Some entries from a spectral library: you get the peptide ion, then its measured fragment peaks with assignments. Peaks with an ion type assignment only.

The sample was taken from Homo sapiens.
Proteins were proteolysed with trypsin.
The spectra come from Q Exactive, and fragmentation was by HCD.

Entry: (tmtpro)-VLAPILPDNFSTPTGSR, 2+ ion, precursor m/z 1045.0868
120.0811	6	Imm-F
158.0926	4	y1-NH3
175.1191	14	y1
183.1494	8	internal-PI-CO
211.1442	8	internal-PI
305.2144	30	cleaved tag
324.2279	4	internal-PIL
327.1298	8	internal-PDN
376.2881	50	a1
404.2830	100	b1
474.1984	6	internal-PDNF
489.3723	7	a2
500.2465	13	y5-NH3
517.2742	18	y5
517.3672	73	b2
560.4097	7	a3
588.4044	60	b3
618.3211	6	y6
685.4564	4	b4
705.3539	6	y7
798.5417	13	b5
852.4220	5	y8
911.6257	9	b6
949.4391	7	y9-NH3
966.4646	66	y9
1161.5220	4	y11-NH3
1178.5452	25	y11
1291.6298	9	y12
1501.7670	35	y14
1572.8038	13	y15
1685.8890	15	y16
Probability correct: 0.99

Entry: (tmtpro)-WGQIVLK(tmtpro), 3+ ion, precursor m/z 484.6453
101.0713	6	Imm-Q
159.0916	2	Imm-W
185.1647	9	internal-IV-CO
186.0871	7	internal-GQ
213.1594	2	internal-IV
305.2140	11	cleaved tag
451.3196	64	y1
463.2984	9	a1
491.2933	27	b1
548.3145	32	b2
564.4035	55	y2
648.3781	27	a3
663.4718	12	y3
676.3731	100	b3
761.4625	9	a4
789.4568	20	b4
888.5260	2	b5
Probability correct: 0.99

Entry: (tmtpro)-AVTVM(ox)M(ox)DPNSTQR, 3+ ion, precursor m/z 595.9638
175.1188	18	y1
212.1026	7	internal-PN
263.0691	4	internal-M(ox)D
286.1504	4	y2-NH3
295.0776	5	internal-M(ox)M(ox)
303.1773	5	y2
305.2137	8	cleaved tag
348.2562	8	a1
376.2512	37	b1
404.2245	5	y3
410.1043	5	internal-M(ox)M(ox)D
447.3253	6	a2
475.3197	35	b2
491.2574	9	y4
548.3718	5	a3
558.3565	29	b3-H2O
576.3671	47	b3
588.2732	5	y5-NH3
605.2999	11	y5
647.4397	6	a4
657.4250	9	b4-H2O
675.4360	21	b4
684.3429	4	y6-H2O
685.3267	11	y6-NH3
702.3522	100	y6
817.3796	9	y7
900.4180	5	y8-CH4SO
Probability correct: 0.99